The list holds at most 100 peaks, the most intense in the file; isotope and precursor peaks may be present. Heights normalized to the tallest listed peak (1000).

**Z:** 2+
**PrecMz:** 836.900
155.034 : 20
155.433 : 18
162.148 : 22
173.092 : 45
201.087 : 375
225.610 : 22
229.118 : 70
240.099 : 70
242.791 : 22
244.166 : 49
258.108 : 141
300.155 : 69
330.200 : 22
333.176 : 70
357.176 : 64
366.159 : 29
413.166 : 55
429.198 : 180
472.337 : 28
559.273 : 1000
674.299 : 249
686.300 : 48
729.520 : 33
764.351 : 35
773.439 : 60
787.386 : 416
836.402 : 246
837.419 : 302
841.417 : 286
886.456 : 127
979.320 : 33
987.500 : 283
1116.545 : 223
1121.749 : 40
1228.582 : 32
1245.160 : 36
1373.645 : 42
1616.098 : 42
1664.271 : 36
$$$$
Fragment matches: a2 at 173.092, b2 at 201.087, EV internal at 229.118, EQ-18 internal at 240.099, EQ internal at 258.108, b3 at 300.155, y3 at 333.176, VEQ internal at 357.176, PEGE internal at 413.166, b4 at 429.198, y5 at 559.273, y6 at 674.299, b6 at 686.300, y7 at 787.386, y8 at 886.456, y9 at 987.500, y10 at 1116.545, y12 at 1373.645
Suggested sequence: AEVEQETVLDPEGEK - high, 99%
Elemental formula: C70H113N17O30
Monoisotopic mass: 1671.7839 Da
Share of listed intensity explained: 71%
Bond coverage: 10 of 14
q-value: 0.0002
Protein: Probable RNA-binding protein 19 (Rbm19, Q8R3C6)
Residues whose order the peaks leave open: A1-E2, P11-E12, G13-K15

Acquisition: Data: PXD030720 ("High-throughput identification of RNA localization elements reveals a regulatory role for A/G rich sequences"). The analysed material came from Mus musculus. Conditions of this sample: material: RNA pull-down eluate from differentiated neuronal cell lysate; extract: desthiobiotinylated RNA affinity purification. Proteolysis was carried out with trypsin. The spectra were recorded on Q Exactive HF. Fragment peaks have been charge-reduced to 1+ wherever their charge could be determined.